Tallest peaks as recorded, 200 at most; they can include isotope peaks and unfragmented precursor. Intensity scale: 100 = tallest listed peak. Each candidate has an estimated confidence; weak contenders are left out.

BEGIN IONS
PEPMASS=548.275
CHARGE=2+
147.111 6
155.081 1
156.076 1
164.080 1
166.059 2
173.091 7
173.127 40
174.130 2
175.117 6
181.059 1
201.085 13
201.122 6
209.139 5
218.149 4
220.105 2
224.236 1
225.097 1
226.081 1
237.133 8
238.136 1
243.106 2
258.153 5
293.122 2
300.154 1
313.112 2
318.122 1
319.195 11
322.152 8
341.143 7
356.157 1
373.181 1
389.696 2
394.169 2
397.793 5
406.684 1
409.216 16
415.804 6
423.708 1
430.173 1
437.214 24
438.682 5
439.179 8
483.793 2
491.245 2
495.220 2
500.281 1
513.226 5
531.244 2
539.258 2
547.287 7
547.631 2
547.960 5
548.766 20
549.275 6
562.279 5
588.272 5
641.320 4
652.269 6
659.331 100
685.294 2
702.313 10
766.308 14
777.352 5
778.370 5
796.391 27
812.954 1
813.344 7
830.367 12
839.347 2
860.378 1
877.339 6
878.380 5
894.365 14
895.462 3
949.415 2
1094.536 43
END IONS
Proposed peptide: AEVHPAGDTAK, probability 99%
Calculated monoisotopic mass: 1094.5356 Da; Bond coverage: 8 of 10; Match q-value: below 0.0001; Residues whose order the peaks leave open: A1-E2, G7-D8
Ions assigned: 147.111 y1, 173.091 a2, 201.085 b2, 201.122 y2-NH3, 209.139 int. VH-CO, 218.149 y2, 237.133 int. VH, 238.136 int. VH iso1, 300.154 b3, 319.195 y3, 341.143 int. PAGD, 389.696 y8-H2O++, 409.216 a4, 437.214 b4, 491.245 y5, 513.226 int. PAGDTA, 539.258 prec-H2O++, 562.279 y6, 641.320 y7-H2O, 659.331 y7, 777.352 b8, 778.370 y8-H2O, 796.391 y8, 860.378 b9-H2O, 895.462 y9

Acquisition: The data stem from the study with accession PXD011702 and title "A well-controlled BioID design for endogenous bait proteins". Sampled organism(s): Homo sapiens. The sample: strain: HCT116; material: cells; treatment: doxorubicin and biotin; dose: doxorubicin 1 µM; biotin 50 µM; time: 24 h; medium: McCoy's 5A with dialyzed FBS; extract: streptavidin enrichment of biotinylated proteins. Cleavage enzyme: trypsin. Mass spectrometer used: Q Exactive. The peak lists were processed by MaxQuant, which moves fragments of known charge to their 1+ m/z.